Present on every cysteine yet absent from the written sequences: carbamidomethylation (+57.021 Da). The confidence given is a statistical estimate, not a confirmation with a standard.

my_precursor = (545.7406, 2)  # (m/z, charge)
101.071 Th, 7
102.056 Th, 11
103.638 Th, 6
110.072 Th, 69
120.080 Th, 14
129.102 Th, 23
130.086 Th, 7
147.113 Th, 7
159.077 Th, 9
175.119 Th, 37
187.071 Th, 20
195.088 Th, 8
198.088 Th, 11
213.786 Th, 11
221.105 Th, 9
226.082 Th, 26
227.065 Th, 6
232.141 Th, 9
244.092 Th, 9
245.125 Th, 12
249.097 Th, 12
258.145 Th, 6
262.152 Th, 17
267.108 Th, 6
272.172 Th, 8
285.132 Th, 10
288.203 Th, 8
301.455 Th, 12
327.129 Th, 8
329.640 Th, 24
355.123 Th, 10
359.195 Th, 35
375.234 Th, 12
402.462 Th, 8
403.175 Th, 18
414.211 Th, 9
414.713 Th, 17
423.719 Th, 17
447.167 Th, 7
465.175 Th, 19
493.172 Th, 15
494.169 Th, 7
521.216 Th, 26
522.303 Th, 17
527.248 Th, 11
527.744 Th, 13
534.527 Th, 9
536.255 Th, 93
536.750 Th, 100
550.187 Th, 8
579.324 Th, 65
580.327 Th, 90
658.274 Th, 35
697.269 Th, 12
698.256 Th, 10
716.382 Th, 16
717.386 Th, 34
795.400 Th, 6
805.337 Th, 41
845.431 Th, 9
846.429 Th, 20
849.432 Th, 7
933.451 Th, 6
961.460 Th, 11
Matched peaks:
y1+ +R 175.119
y2+ +G 232.141
y4+ +CE 521.216
y5+ +H 658.274
y5++ 329.640
y6+ +F 805.337
y6++ 403.175
b2+ +DA 187.071
a2+ 159.077
a3+ 258.145
immonium E 102.056
immonium H 110.072
immonium F 120.080
Call: DAVFHCEGR
Assignment confidence: 0.99
Modified residues: only the fixed ones | Chemical formula: C45H67N15O15S | Precursor error: +0.4 ppm | Cleavages seen: 6 of 8 | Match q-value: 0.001 | Precursor neutral mass: 1089.467 Da | Order not shown by the fragments: D1-A2, C6-E7

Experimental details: Material from Sus scrofa domesticus was analysed. The protease here was trypsin. The fragmentation method was HCD, and the measurements were made on Q Exactive HF.